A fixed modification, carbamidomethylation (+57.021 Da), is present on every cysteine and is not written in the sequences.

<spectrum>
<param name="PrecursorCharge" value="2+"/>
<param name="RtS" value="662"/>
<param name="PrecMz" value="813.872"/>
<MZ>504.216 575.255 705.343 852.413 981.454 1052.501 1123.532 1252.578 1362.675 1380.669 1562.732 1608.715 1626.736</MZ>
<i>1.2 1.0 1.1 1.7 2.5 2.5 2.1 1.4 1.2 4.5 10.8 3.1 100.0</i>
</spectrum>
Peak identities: 705.34 y6, 852.41 y7, 981.45 y8, 1052.50 y9, 1123.53 y10, 1252.58 y11, 504.22 b4, 575.26 b5, 1626.74 prec
Rank 1: M(ox)VQEAAEFADEDKK
Estimated confidence: 90%
Formula: C68H107N17O27S
Calculated monoisotopic mass: 1625.7243 Da
Share of listed intensity explained: 85%

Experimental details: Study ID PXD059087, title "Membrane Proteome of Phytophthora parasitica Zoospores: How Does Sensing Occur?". Sample from Phytophthora nicotianae. Sample conditions: material: zoospore flagella membrane fraction; time: zoospore stage; medium: V8 liquid medium, then 2% water agar for 7 days, zoospores released in water; extract: membrane-enriched (Mem-PER), SDS-PAGE gel band in-gel tryptic digest. The sample was digested using trypsin. Data were collected on timsTOF Pro.